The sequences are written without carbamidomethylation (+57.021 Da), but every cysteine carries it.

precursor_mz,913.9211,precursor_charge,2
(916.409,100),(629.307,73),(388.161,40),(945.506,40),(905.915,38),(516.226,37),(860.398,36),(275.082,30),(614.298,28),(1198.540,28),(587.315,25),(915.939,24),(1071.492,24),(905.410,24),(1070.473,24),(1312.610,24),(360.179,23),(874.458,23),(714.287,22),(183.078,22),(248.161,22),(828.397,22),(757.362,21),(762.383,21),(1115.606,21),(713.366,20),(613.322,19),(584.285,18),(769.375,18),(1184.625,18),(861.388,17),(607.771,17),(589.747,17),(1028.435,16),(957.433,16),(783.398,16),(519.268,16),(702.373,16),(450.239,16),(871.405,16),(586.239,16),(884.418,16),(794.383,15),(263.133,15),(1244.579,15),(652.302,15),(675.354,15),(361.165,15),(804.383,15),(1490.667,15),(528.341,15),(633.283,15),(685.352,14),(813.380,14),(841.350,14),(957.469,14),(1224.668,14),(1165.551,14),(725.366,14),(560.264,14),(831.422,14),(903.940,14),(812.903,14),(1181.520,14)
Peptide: CGGLQLQNEDVYMATK - very strong, 99%
Molecular formula: C76H123N21O27S2; Precursor error: -3.4 ppm; Share of listed intensity explained: 28%; Protein: Mitochondrial 10-formyltetrahydrofolate dehydrogenase (ALDH1L2, Q3SY69); Residues: 389-404
Peak labels: 248.161 y2, 275.082 b3, 388.161 b4, 450.239 y4, 516.226 b5, 629.307 b6, 757.362 b7, 871.405 b8, 905.410 parent-NH3(2+), 905.915 parent-NH3(2+) isotope, 1070.473 y9, 1181.520 y10-NH3, 1198.540 y10, 1490.667 b13-H2O

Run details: organism=Homo sapiens. The sample: material: esophagogastric junction tissue. Protease for the digest: trypsin. Analysis was carried out on autoflex.